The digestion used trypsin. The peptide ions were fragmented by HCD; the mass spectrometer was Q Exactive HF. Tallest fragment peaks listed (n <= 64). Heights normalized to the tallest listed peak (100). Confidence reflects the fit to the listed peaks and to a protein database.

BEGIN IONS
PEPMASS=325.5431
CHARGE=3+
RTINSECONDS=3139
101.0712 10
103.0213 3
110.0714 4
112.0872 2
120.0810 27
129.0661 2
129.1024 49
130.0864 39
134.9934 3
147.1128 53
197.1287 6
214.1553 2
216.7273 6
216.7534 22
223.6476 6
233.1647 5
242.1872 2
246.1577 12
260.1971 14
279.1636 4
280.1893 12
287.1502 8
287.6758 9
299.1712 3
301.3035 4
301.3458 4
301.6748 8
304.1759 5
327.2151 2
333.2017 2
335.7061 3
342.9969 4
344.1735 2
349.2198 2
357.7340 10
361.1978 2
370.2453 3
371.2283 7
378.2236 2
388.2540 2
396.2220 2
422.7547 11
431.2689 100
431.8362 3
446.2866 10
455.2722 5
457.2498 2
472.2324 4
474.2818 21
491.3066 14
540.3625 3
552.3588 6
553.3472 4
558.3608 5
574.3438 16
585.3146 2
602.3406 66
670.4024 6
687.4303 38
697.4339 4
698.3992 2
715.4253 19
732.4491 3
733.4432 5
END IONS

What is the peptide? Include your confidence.
LFRGLQIK (confidence 99%)

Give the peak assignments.
101.0712: Imm-Q
112.0872: Imm-R-NH3
120.0810: Imm-F
129.1024: y1-H2O
130.0864: y1-NH3
147.1128: y1
233.1647: a2
242.1872: y2-H2O
260.1971: y2
299.1712: internal GLQ
304.1759: internal FR
327.2151: internal RGL
349.2198: y6-NH3++
357.7340: y6++
361.1978: internal FRG
370.2453: y3-H2O
371.2283: y3-NH3
388.2540: y3
422.7547: y7-NH3++
431.2689: y7++
446.2866: a4
455.2722: internal RGLQ
474.2818: b4
558.3608: y5
687.4303: a6
697.4339: y6-NH3
698.3992: b6-NH3
715.4253: b6

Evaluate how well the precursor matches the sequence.
The computed m/z is 325.5430; the error is therefore +0.2 ppm.

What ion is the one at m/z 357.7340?
m/z 357.7340 = y6++; the last 6 residues (RGLQIK), charge 2+.